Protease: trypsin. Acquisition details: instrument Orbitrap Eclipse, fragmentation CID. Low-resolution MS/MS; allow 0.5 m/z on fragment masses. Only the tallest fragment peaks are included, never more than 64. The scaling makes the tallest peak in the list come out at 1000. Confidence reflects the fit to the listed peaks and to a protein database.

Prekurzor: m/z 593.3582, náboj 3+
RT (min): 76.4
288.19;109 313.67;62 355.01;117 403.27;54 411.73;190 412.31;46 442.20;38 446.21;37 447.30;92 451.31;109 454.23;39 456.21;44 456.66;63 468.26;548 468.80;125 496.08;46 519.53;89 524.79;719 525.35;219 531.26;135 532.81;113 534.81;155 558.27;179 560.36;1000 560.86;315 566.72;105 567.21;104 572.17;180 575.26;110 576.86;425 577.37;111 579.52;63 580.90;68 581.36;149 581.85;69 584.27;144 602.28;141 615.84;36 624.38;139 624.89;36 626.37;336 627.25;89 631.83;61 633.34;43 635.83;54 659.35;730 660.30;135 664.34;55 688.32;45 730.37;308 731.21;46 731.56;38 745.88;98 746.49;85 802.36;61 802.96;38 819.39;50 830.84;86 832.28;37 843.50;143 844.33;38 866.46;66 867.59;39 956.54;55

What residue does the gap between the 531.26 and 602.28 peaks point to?
Gap of 71.02 observed, consistent with residue mass 71.04 for alanine (A).

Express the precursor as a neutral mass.
By the relation M = (m/z − 1.00728) × 3, M is 1777.053 Da.

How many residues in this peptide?
14 residues in total.

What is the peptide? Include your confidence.
[+304.2071]-HLAPVLLAGAQDLR
Est. probability: 99%

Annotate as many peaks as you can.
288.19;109 [y2] 313.67;62 [b3++] 355.01;117 [unknown] 403.27;54 [y3] 411.73;190 [b5++] 412.31;46 [unknown] 442.20;38 [b1] 446.21;37 [unknown] 447.30;92 [unknown] 451.31;109 [unknown] 454.23;39 [unknown] 456.21;44 [unknown] 456.66;63 [unknown] 468.26;548 [b6++] 468.80;125 [unknown] 496.08;46 [unknown] 519.53;89 [unknown] 524.79;719 [b7++] 525.35;219 [unknown] 531.26;135 [y4] 532.81;113 [unknown] 534.81;155 [unknown] 558.27;179 [unknown] 560.36;1000 [b8++] 560.86;315 [unknown] 566.72;105 [unknown] 567.21;104 [unknown] 572.17;180 [unknown] 575.26;110 [unknown] 576.86;425 [y11++] 577.37;111 [unknown] 579.52;63 [unknown] 580.90;68 [unknown] 581.36;149 [unknown] 581.85;69 [unknown] 584.27;144 [y5-H2O] 602.28;141 [y5] 615.84;36 [unknown] 624.38;139 [b10++] 624.89;36 [unknown] 626.37;336 [b3] 627.25;89 [b3 iso1] 631.83;61 [unknown] 633.34;43 [unknown] 635.83;54 [unknown] 659.35;730 [y6] 660.30;135 [y6 iso1] 664.34;55 [unknown] 688.32;45 [b11++] 730.37;308 [y7] 731.21;46 [y7 iso1] 731.56;38 [unknown] 745.88;98 [b12++] 746.49;85 [unknown] 802.36;61 [b13++] 802.96;38 [unknown] 819.39;50 [unknown] 830.84;86 [unknown] 832.28;37 [unknown] 843.50;143 [y8] 844.33;38 [y8 iso1] 866.46;66 [unknown] 867.59;39 [unknown] 956.54;55 [y9]

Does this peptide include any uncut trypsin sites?
None were missed.

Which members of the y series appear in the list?
y2, y3, y4, y5, y6, y7, y8, y9 and y11.

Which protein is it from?
Uncharacterized protein (KY5_6033, A0A291QH70), residues 286 to 299.

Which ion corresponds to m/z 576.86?
The signal at m/z 576.86 corresponds to y11++, namely the last 11 residues (PVLLAGAQDLR), charge 2+.